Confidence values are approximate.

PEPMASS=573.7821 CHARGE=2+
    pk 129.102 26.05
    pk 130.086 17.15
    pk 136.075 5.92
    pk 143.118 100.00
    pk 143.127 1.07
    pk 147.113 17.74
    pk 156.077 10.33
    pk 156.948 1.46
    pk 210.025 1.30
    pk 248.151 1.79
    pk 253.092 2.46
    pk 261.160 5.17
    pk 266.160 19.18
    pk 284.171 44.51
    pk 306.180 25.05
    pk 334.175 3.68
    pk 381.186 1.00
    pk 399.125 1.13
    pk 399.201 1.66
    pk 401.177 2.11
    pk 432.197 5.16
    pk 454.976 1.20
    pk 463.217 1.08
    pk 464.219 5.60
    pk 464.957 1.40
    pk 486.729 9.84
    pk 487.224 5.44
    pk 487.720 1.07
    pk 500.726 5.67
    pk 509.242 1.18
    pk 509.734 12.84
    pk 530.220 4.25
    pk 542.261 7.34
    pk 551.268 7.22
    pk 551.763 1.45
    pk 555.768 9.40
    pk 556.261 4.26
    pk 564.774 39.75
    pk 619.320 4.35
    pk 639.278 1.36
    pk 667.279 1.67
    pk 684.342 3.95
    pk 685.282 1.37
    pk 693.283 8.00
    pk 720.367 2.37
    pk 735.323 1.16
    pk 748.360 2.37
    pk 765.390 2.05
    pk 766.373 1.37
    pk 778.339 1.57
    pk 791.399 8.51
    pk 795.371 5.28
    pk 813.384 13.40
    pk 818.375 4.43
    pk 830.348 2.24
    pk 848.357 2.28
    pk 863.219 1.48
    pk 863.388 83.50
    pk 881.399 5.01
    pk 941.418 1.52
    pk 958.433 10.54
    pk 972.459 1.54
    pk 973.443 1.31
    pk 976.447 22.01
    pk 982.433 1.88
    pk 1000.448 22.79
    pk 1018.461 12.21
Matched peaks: y_1 147.113 | y_2 284.171 | y_3 399.201 | y_5 684.342 | y_6 813.384 | y_7 976.447 | b_2 334.175 | b_3 463.217 | b_4 619.320 | b_5 748.360 | b_6 863.388 | b_6^2 432.197 | b_7 1000.448 | b_7^2 500.726 | y_1-H2O 129.102 | y_1-NH3 130.086 | y_2-H2O 266.160 | y_3-H2O 381.186 | y_6-H2O 795.371 | y_7-H2O 958.433 | b_7-H2O 982.433 | a_1 143.118 | a_2 306.180 | a_5 720.367 | a_7 972.459 | parent-H2O^2 564.774 | int. DH 253.092 | int. RED 401.177 | int. ERED 530.220 | Y immonium 136.075
Best match: (cam)-LYEREDHK, 90%
Mods: carbamidomethylation on the N-terminus
Molecular formula: C49H75N15O17
Calculated mass: 1145.5465 Da
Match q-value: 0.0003
From protein: Gamma-crystallin C (CRYGC, P07315)
Location: 92-99
Species: Homo sapiens
Precursor neutral mass: 1145.550 Da
Stretches of unproven order: none

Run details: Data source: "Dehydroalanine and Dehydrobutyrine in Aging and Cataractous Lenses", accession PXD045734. Sample origin: Homo sapiens. Enzymatic digestion was performed using trypsin. MS instrument: Q Exactive | fragmentation: HCD.